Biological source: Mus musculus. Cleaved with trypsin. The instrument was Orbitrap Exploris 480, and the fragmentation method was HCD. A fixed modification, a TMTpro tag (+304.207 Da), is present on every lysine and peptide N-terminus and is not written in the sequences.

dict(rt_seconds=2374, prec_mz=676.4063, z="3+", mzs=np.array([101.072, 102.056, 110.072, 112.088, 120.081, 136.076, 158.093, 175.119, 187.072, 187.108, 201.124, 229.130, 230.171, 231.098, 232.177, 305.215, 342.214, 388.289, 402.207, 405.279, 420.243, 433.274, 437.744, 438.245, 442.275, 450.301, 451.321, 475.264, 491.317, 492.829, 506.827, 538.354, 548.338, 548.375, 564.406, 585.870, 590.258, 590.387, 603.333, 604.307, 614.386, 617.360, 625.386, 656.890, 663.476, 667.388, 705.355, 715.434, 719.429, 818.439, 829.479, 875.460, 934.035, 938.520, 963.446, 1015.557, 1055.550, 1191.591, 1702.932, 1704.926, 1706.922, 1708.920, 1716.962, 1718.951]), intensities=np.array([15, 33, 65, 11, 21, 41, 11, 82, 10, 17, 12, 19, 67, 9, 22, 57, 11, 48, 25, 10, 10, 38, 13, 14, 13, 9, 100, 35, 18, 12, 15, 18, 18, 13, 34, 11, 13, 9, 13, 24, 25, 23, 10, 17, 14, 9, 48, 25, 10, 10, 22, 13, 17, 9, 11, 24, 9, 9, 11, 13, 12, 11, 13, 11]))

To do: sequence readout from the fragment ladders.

Precursor neutral mass is 2026.197 Da (m/z 676.4063, charge state 3+).

y ladder (C-terminus first), start = water + proton (19.018):
y1 451.321: +432.303 = K(+304.21)
y2 614.386: +163.065 = Y
y3 715.434: +101.048 = T
y4 829.479: +114.045 = N
y5 1015.557: +186.078 = W
Final y -> MH+: 1011.65 = residues left unassigned

Combined: <gap 1011.65>WNTYK. These steps give only the mass of each gap.

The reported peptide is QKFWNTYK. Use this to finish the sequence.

1011.65 Da is [TMTpro]-QK[TMTpro]F, whose residues add up to 1011.636.
Total: 2026.182 Da calculated, 2026.197 Da from the precursor.

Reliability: confident, 99%
Interpreted peaks:
- y(1), 451.321
- y(2), 614.386
- y(3), 715.434
- y(4), 829.479
- y(5), 1015.557
- b(1), 433.274
- b(3) 2+, 506.827
- b(5) 2+, 656.890
- a(1), 405.279
- immonium Q, 101.072
- immonium F, 120.081
- immonium Y, 136.076
- tag ion, 305.215